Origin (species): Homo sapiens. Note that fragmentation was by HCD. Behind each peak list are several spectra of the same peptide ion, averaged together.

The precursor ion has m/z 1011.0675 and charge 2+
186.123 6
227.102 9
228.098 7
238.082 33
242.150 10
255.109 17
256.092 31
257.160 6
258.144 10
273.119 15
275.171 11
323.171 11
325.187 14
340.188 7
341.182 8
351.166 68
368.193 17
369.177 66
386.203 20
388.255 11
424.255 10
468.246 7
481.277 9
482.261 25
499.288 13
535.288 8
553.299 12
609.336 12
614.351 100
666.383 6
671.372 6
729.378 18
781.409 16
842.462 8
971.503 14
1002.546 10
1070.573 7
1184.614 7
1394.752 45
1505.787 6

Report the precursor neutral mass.
That works out to 2020.120 Da: (m/z − 1.00728) × 2.

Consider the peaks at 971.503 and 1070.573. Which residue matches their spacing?
With a residue mass of 99.068, valine (V) matches the gap of 99.070.

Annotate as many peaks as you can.
- 275.17: y2 +QK
- 388.26: y3 +I
- 614.35: y5 +PE
- 729.38: y6 +D
- 842.46: y7 +L
- 971.50: y8 +E
- 1070.57: y9 +V
- 1184.61: y10 +N
- 1394.75: y12 +PL
- 257.16: y2-H2O
- 258.14: y2-NH3
- 499.29: y4-H2O
- 1002.55: prec-NH3^2
- 325.19: int PLN
- 340.19: int PEI
- 424.26: int PLNV
- 468.25: int PEIQ
- 553.30: int PLNVE
- 666.38: int PLNVEL

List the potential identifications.
NKSLLAPLNVELDPEIQK
Est. probability: 99%

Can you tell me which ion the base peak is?
m/z 614.351, ion y5, the last 5 residues (PEIQK), charge 1+.

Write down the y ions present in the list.
y2, y3, y5, y6, y7, y8, y9, y10 and y12.